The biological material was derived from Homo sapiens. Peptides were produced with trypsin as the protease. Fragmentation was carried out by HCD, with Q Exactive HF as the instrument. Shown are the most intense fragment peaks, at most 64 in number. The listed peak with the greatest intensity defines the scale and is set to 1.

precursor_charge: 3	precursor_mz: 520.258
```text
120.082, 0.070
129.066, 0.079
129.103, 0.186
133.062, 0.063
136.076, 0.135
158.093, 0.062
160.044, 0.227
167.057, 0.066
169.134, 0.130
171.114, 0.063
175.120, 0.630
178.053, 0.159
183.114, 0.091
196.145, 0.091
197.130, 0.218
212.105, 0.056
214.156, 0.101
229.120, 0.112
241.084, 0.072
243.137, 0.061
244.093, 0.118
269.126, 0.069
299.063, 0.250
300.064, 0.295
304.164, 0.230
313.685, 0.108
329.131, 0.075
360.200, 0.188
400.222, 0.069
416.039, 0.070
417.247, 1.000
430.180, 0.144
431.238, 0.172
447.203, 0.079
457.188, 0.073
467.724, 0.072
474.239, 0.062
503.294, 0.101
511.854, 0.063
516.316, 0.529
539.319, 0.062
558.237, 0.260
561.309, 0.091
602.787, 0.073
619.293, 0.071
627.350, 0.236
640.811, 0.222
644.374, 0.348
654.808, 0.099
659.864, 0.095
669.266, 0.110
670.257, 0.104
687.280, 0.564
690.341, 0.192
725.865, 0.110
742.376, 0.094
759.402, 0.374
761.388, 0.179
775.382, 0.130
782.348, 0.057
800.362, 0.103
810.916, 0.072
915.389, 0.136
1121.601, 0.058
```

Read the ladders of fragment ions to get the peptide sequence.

The precursor is at m/z 520.258, its charge is 3+, and its neutral mass is 1557.752 Da.

y series, reading in from the C-terminus, initial value water plus a proton (19.018):
y1 175.120: +156.102 = R
y2 304.164: +129.044 = E
y3 417.247: +113.083 = L/I
y4 516.316: +99.069 = V
y5 644.374: +128.058 = Q
y6 759.402: +115.028 = D
From the last y ion to the whole peptide (MH+): 799.36 = an unresolved gap

Beginning at a proton (1.007), read the b ions from the N-terminus:
b? 430.180: +429.173 = an unresolved gap
b? 558.237: +128.057 = Q
b? 687.280: +129.043 = E
b? 800.362: +113.082 = L/I
b? 915.389: +115.027 = D

Combined: [429.173 Da]QELDQVLER. These steps give only the mass of each gap. Read L as L or I.

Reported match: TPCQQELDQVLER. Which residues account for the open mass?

429.173 Da is TPCQ, whose residues add up to 429.168.
Whole peptide: calculated 1557.746 Da, measured 1557.752.

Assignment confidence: 99%
Peak labels:
175.12: y1
304.16: y2
417.25: y3
516.32: y4
644.37: y5
759.40: y6
430.18: b4
558.24: b5
687.28: b6
800.36: b7
915.39: b8
158.09: y1-NH3
400.22: y3-NH3
627.35: y5-NH3
313.69: y5-H2O++
742.38: y6-NH3
669.27: b6-H2O
670.26: b6-NH3
782.35: b7-H2O
171.11: a2
229.12: internal LD
243.14: internal EL
244.09: internal DQ
329.13: internal PCQ
457.19: internal PCQQ